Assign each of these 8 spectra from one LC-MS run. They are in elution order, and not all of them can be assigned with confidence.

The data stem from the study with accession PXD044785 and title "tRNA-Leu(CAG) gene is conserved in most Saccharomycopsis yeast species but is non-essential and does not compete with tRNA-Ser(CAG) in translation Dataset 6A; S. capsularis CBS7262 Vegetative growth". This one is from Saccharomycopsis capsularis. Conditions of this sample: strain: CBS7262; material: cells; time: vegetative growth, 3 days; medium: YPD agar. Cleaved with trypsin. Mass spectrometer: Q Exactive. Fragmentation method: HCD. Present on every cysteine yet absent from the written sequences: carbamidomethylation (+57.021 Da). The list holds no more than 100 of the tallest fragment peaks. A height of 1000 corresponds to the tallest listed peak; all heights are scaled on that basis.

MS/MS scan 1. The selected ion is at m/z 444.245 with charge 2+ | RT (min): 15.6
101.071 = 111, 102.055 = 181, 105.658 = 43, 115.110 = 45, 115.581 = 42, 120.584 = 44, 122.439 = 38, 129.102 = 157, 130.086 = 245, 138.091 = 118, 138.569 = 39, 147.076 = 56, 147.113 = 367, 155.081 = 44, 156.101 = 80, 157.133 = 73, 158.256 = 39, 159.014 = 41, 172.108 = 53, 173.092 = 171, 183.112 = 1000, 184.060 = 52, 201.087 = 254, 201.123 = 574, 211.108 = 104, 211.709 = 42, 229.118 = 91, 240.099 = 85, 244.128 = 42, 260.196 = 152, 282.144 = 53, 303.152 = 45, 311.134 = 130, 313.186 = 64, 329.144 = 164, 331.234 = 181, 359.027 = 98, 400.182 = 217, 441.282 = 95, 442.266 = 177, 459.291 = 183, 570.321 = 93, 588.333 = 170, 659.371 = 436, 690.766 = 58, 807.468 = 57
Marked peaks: 147.113 y1, 260.196 y2, 331.234 y3, 459.291 y4, 588.333 y5, 659.371 y6, 229.118 b2, 129.102 y1-H2O, 130.086 y1-NH3, 441.282 y4-H2O, 442.266 y4-NH3, 570.321 y5-H2O, 211.108 b2-H2O, 282.144 b3-H2O, 102.055 a1, 201.123 a2, 173.092 internal AE-CO, 201.087 internal AE, 311.134 internal AEQ-H2O, 313.186 internal QAL, 329.144 internal AEQ, 400.182 internal AEQA, 101.071 immonium Q
Ranking: {"EVAEQALK": 0.98}

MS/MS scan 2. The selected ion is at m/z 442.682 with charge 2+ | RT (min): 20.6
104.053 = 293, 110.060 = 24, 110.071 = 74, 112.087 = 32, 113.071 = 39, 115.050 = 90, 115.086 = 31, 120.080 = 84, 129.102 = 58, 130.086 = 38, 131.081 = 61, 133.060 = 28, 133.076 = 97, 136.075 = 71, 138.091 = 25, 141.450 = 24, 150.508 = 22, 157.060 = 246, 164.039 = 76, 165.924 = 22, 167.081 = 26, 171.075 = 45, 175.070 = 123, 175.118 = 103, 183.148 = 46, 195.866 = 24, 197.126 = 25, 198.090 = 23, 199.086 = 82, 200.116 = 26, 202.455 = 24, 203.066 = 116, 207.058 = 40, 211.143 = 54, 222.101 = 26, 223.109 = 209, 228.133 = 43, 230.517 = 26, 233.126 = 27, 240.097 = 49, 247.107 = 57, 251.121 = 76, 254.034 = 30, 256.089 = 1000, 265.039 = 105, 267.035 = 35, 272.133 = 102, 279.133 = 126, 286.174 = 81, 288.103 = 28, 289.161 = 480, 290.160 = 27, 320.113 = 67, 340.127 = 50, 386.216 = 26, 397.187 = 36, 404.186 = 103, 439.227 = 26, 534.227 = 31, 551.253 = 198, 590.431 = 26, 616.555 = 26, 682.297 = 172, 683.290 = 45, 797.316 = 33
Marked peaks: 175.118 y1, 289.161 y2, 404.186 y3, 551.253 y4, 682.297 y5, 797.316 y6, 203.066 b2, 272.133 y2-NH3, 534.227 y4-NH3, 175.070 a2, 104.053 immonium M, 112.087 immonium R-NH3, 120.080 immonium F
Ranking: {"SDMFDNR": 0.99}

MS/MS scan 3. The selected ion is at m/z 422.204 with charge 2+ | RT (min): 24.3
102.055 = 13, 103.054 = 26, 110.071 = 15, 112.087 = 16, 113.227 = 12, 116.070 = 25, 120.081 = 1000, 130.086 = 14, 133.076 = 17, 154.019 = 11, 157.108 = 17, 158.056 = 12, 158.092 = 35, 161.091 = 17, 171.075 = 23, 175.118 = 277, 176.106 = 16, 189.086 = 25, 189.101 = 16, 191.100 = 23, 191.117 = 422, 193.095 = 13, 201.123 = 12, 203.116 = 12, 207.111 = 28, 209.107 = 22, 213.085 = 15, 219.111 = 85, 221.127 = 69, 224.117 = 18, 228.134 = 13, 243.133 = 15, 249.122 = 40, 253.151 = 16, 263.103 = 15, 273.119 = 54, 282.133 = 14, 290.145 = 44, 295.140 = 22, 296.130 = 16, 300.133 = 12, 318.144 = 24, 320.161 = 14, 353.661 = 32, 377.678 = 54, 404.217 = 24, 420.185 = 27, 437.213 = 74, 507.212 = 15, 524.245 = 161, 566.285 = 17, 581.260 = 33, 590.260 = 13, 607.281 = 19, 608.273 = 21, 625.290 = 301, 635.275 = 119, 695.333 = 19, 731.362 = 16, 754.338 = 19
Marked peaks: 175.118 y1, 290.145 y2, 524.245 y4, 625.290 y5, 219.111 b2, 320.161 b3, 157.108 y1-H2O, 158.092 y1-NH3, 273.119 y2-NH3, 507.212 y4-NH3, 607.281 y5-H2O, 608.273 y5-NH3, 754.338 y6-H2O, 377.678 y6-H2O++, 191.117 a2, 221.127 internal FT-CO, 249.122 internal FT, 112.087 immonium R-NH3, 120.081 immonium F
Ranking: {"AFTAYDR": 0.50, "another sequence or form": 0.50}

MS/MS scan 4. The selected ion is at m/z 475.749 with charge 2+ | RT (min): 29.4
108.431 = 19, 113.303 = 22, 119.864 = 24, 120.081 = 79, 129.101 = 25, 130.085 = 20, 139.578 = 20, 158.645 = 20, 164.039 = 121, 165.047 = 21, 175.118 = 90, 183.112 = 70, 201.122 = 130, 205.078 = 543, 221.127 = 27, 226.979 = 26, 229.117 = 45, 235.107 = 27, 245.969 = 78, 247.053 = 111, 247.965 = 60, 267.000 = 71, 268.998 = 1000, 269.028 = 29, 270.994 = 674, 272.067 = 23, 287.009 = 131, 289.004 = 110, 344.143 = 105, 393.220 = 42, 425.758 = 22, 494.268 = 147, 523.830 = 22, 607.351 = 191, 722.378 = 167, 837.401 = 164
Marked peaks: 175.118 y1, 393.220 y3, 494.268 y4, 607.351 y5, 722.378 y6, 837.401 y7, 229.117 b2, 344.143 b3, 201.122 a2, 120.081 immonium F
Ranking: {"IDDITFAR": 0.99}

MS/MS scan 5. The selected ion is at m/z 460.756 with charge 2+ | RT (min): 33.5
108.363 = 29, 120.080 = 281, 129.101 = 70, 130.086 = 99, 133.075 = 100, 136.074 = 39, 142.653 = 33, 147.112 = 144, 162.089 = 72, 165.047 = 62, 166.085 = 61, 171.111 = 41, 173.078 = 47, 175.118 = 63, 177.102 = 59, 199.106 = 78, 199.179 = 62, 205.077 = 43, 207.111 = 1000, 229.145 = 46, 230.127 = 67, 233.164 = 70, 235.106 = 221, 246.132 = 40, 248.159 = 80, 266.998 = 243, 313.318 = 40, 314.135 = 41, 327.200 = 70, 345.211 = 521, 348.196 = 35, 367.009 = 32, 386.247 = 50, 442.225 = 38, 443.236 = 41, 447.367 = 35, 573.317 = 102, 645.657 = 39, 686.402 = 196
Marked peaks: 147.112 y1, 248.159 y2, 345.211 y3, 573.317 y5, 686.402 y6, 235.106 b2, 129.101 y1-H2O, 130.086 y1-NH3, 327.200 y3-H2O, 442.225 y4-H2O, 207.111 a2, 171.111 internal PT-CO, 199.106 internal PT, 120.080 immonium F
Ranking: {"SFLIDPTK": 0.85, "another sequence or form": 0.15}

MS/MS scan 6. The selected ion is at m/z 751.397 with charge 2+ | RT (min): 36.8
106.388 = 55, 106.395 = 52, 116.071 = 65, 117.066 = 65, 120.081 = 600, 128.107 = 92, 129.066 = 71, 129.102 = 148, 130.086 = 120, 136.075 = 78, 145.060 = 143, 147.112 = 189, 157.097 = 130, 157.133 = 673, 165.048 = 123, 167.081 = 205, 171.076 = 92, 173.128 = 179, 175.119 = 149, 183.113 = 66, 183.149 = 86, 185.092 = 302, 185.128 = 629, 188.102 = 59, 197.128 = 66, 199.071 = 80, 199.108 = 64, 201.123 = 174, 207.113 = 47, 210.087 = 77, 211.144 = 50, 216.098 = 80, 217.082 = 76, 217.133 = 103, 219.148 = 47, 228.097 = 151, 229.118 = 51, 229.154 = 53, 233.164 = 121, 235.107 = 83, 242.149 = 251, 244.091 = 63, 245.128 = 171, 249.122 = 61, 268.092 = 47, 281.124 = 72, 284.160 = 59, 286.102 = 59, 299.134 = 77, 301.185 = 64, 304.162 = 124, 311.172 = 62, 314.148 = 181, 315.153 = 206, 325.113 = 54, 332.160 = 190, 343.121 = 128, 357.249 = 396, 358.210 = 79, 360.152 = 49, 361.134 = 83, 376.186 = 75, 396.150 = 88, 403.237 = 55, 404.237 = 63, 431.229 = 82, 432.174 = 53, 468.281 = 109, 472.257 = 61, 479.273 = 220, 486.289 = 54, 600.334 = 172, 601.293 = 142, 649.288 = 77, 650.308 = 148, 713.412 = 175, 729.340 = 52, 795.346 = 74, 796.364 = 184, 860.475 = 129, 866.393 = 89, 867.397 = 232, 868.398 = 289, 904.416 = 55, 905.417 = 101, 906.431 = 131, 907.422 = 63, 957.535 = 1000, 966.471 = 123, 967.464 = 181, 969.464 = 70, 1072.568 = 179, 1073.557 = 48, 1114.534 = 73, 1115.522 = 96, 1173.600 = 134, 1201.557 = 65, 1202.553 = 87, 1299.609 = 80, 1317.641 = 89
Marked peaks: 147.112 y1, 357.249 y3, 486.289 y4, 600.334 y5, 713.412 y6, 957.535 y8, 479.273 y8++, 1072.568 y9, 1173.600 y10, 185.128 b2, 242.149 b3, 129.102 y1-H2O, 130.086 y1-NH3, 468.281 y4-H2O, 311.172 b4-H2O, 157.133 a2, 216.098 internal AGS, 358.210 internal PFL, 360.152 internal DPF, 361.134 internal GSTD, 472.257 internal PFLN, 601.293 internal PFLNE, 120.081 immonium F
Ranking: {"LAGSTDPFLNEPLK": 0.99}

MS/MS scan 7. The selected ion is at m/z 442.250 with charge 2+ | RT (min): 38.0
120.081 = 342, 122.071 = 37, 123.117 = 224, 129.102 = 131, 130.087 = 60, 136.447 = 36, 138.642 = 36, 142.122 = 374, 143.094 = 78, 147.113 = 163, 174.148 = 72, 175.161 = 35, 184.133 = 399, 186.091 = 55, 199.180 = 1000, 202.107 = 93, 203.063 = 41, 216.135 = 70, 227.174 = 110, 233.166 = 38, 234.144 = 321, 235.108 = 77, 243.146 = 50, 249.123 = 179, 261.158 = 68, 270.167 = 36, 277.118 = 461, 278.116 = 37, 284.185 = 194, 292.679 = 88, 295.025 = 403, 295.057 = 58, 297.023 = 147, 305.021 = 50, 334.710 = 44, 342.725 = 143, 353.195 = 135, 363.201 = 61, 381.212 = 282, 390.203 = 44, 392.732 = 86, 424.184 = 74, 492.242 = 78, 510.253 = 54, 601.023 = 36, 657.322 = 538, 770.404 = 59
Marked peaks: 147.113 y1, 234.144 y2, 381.212 y3, 510.253 y4, 657.322 y5, 770.404 y6, 227.174 b2, 129.102 y1-H2O, 130.087 y1-NH3, 216.135 y2-H2O, 363.201 y3-H2O, 492.242 y4-H2O, 199.180 a2, 233.166 internal LF-CO, 235.108 internal FS, 249.123 internal FE-CO, 261.158 internal LF, 277.118 internal FE, 390.203 internal LFE, 424.184 internal FEF, 120.081 immonium F
Ranking: {"LLFEFSK": 0.99}

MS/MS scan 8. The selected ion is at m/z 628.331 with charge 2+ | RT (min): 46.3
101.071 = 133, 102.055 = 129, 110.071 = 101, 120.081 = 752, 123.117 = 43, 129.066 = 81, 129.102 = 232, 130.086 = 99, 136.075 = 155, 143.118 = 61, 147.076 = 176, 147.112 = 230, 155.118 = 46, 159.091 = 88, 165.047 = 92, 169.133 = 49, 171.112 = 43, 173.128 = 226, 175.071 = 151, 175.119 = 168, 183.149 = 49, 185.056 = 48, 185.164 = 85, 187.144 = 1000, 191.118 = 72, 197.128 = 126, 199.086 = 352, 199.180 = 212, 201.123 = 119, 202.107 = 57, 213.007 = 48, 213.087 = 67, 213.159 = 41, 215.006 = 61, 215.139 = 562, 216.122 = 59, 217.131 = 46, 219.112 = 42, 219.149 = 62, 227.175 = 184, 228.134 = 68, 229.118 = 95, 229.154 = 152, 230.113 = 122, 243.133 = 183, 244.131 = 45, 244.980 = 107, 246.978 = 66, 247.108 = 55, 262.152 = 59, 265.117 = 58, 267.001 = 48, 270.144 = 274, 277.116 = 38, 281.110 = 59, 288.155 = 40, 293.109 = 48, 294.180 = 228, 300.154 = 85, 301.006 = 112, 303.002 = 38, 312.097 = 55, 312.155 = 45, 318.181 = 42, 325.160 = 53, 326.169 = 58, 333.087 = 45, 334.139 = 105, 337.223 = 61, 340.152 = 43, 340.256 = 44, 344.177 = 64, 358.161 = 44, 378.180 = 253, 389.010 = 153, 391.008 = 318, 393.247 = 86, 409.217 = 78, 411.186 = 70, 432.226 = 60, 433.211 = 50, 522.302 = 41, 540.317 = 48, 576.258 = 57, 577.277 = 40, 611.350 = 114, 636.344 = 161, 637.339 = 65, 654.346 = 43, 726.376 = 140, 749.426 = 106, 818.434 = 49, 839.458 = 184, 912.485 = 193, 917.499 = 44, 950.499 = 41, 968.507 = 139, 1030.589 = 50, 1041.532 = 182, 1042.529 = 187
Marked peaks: 147.112 y1, 294.180 y2, 393.247 y3, 540.317 y4, 611.350 y5, 726.376 y6, 839.458 y7, 968.507 y8, 175.071 b2, 288.155 b3, 129.102 y1-H2O, 130.086 y1-NH3, 522.302 y4-H2O, 950.499 y8-H2O, 270.144 b3-H2O, 147.076 a2, 300.154 internal LDA, 318.181 internal AFV, 334.139 internal DAF, 340.152 internal ELD-H2O, 358.161 internal ELD, 102.055 immonium E, 120.081 immonium F
Ranking: {"SSIELDAFVFK": 0.99}